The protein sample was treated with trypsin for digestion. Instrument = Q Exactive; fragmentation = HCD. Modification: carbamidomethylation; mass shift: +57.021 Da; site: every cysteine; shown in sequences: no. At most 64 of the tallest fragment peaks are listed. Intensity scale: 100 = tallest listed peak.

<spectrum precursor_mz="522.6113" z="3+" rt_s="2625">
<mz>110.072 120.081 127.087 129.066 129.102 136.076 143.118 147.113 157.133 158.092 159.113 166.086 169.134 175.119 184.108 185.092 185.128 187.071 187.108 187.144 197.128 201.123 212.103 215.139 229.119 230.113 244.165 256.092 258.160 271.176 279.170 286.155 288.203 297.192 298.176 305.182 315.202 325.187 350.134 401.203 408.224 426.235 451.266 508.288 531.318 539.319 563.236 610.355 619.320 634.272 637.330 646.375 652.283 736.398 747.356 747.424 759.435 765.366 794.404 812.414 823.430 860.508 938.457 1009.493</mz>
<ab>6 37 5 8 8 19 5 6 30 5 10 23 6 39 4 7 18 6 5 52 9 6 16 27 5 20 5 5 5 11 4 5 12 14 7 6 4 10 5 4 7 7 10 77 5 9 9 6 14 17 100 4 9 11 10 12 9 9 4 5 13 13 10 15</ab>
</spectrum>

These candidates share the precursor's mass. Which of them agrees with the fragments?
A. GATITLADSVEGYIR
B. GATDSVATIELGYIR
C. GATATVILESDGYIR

(A)
Matched b and y ion counts: 11 for A, 6 for B and 6 for C.

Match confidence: high
Peak labels: 129.066 = b2, 136.076 = Imm-Y, 158.092 = y1-NH3, 159.113 = int(SV-CO), 175.119 = y1, 187.071 = int(AD), 187.108 = int(SV), 187.144 = int(TI-CO), 197.128 = int(TI-H2O), 201.123 = int(VE-CO), 212.103 = b3-H2O, 215.139 = int(TI), 229.119 = int(VE), 230.113 = b3, 271.176 = y2-NH3, 288.203 = y2, 325.187 = b4-H2O, 350.134 = int(EGY), 401.203 = int(TLAD), 426.235 = b5-H2O, 451.266 = y3, 508.288 = y4, 539.319 = b6-H2O, 610.355 = b7-H2O, 619.320 = y5-H2O, 637.330 = y5, 736.398 = y6, 812.414 = b9-H2O, 823.430 = y7, 938.457 = y8, 1009.493 = y9
Another precursor seems to contribute: AIITDILTGK, charge 2, m/z 522.82; its peaks: 147.113 = y1, 185.128 = b2, 305.182 = y3, 646.375 = y6, 747.424 = y7, 860.508 = y8